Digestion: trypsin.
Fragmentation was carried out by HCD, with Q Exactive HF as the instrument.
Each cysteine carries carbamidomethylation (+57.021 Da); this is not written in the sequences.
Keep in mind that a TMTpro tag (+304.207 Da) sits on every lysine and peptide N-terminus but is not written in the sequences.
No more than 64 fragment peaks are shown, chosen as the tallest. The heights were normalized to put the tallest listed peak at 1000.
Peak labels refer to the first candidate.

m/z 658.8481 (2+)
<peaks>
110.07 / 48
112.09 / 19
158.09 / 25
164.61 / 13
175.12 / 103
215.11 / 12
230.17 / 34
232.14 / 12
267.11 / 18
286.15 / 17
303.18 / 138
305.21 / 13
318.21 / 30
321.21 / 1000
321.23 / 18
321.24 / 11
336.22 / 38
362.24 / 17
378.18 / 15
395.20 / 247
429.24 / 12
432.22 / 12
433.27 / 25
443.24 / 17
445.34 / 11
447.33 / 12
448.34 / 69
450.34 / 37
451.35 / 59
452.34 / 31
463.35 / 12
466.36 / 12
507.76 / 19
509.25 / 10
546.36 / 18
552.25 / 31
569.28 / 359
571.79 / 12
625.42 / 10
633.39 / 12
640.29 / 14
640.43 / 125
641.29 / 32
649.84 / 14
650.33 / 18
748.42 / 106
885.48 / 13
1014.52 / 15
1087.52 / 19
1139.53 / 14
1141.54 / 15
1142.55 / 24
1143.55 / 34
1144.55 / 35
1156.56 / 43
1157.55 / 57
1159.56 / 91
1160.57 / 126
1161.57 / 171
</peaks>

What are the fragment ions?
175.12 [y1 +R]; 303.18 [y2 +Q]; 432.22 [y3 +E]; 569.28 [y4 +H]; 362.24 [b1 +G]; 433.27 [b2 +A]; 546.36 [b3 +L]; 633.39 [b4 +S]; 748.42 [b5 +D]; 885.48 [b6 +H]; 443.24 [b6²⁺]; 1014.52 [b7 +E]; 507.76 [b7²⁺]; 571.79 [b8²⁺ +Q]; 158.09 [y1-NH3]; 286.15 [y2-NH3]; 552.25 [y4-NH3]; 649.84 [parent-H2O²⁺]; 650.33 [parent-NH3²⁺]; 110.07 [imm. H]; 112.09 [imm. R-NH3]; 305.21 [cleaved tag]

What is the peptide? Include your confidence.
GALSDHEQR (0.99)

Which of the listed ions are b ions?
b1, b2, b3, b4, b5, b6, b7 and b8.

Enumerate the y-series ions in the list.
y1, y2, y3 and y4.

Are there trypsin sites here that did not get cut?
There are none.

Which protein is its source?
ATP synthase subunit alpha, mitochondrial (ATPA, P92549), residues 121 to 129 (other genes whose proteins hold it: 6).